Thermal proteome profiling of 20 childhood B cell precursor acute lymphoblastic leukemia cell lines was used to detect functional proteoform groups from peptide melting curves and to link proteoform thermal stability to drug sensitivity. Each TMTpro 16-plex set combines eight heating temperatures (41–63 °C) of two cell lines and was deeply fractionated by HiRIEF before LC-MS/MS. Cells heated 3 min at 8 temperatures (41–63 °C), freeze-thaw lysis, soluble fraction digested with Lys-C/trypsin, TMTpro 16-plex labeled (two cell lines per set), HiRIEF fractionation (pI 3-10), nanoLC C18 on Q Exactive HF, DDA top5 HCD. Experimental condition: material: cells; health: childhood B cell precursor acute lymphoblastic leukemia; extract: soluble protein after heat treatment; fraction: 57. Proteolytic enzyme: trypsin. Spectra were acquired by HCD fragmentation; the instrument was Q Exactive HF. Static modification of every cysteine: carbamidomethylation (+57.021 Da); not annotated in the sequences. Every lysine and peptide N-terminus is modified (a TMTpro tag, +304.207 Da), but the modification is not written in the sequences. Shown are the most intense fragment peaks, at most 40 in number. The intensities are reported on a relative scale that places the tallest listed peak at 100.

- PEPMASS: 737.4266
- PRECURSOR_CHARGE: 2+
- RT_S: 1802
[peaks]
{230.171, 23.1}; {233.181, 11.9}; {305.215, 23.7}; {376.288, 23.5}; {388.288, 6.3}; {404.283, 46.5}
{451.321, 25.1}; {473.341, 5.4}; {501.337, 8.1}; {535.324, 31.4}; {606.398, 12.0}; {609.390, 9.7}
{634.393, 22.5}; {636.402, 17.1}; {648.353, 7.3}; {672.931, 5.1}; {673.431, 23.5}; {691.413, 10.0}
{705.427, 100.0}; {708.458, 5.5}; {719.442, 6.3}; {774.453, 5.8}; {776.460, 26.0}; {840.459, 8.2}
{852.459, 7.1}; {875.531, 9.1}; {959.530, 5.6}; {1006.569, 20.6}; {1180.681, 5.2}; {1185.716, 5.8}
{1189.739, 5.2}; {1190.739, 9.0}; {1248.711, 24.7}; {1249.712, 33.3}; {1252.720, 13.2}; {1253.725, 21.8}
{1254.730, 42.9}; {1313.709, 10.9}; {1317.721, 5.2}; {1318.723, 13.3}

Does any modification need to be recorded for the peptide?
Yes. Modification list: oxidation on M5.

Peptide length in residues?
Number of residues: 8.

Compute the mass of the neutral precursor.
1472.839 Da, from (m/z − 1.00728) × 2.

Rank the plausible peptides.
VMVGM(+15.99)GQK - confident

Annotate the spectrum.
305.215: whole tag, 376.288: a_1, 404.283: b_1, 451.321: y_1, 535.324: b_2, 606.398: a_3, 634.393: b_3, 636.402: y_3, 691.413: b_4, 705.427: p-CH4SO^2, 719.442: y_4-CH4SO, 774.453: b_5-CH4SO, 776.460: y_5-CH4SO, 840.459: y_5, 875.531: y_6-CH4SO, 959.530: b_7-CH4SO, 1006.569: y_7-CH4SO

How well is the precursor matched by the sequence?
We calculate m/z 737.4243, so the error is +3.1 ppm.

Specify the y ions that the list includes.
y1, y3 and y5.